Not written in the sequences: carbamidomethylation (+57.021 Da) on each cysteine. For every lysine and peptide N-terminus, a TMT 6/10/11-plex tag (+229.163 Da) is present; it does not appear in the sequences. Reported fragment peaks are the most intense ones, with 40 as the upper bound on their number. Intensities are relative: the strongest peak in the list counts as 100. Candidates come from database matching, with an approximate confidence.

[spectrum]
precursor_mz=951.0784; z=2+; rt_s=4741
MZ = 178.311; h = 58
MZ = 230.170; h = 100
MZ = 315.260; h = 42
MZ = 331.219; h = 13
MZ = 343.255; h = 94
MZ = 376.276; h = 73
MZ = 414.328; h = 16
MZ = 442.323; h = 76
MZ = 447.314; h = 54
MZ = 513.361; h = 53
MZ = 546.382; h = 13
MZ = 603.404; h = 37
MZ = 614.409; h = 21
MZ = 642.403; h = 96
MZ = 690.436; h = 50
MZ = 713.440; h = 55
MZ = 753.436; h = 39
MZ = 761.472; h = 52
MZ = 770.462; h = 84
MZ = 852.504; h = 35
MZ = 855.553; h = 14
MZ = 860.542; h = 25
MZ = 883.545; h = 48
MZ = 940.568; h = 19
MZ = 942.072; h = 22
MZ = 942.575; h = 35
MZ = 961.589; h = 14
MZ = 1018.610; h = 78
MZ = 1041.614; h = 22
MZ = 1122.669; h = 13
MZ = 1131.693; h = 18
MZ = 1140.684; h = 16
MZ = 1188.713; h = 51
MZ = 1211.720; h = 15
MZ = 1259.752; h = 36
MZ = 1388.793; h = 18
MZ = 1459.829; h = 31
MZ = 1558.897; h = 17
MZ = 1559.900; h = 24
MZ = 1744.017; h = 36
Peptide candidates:
- LVAEAGIGTVASGVAK [99%]
PTMs: only the fixed ones; Molecular formula: C79[13C]8H151N19[15N]2O25; Precursor error: +1.2 ppm; Bond coverage: 15 of 15
Labelled peaks:
intact tag: 230.170
a1: 315.260
b1: 343.255
y1: 376.276
a2: 414.328
b2: 442.323
y2: 447.314
b3: 513.361
y3: 546.382
y4: 603.404
a4: 614.409
b4: 642.403
y5: 690.436
b5: 713.440
y6: 761.472
b6: 770.462
a7: 855.553
y7: 860.542
b7: 883.545
b8: 940.568
p-H2O^2: 942.072
p-H2O^2 13C: 942.575
y8: 961.589
y9: 1018.610
b9: 1041.614
b10-H2O: 1122.669
y10: 1131.693
b10: 1140.684
y11: 1188.713
b11: 1211.720
y12: 1259.752
y13: 1388.793
y14: 1459.829
y15: 1558.897
y15 13C: 1559.900

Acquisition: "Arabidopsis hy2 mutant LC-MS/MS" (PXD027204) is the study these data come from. Derived from Arabidopsis thaliana. Recorded for this sample: strain: Col-4; material: seedlings; genotype: wild type; medium: half-strength Murashige and Skoog, 1% sucrose, agar; fraction: 5. The sample was digested using trypsin. MS instrument: Orbitrap Fusion Lumos | fragmentation: HCD.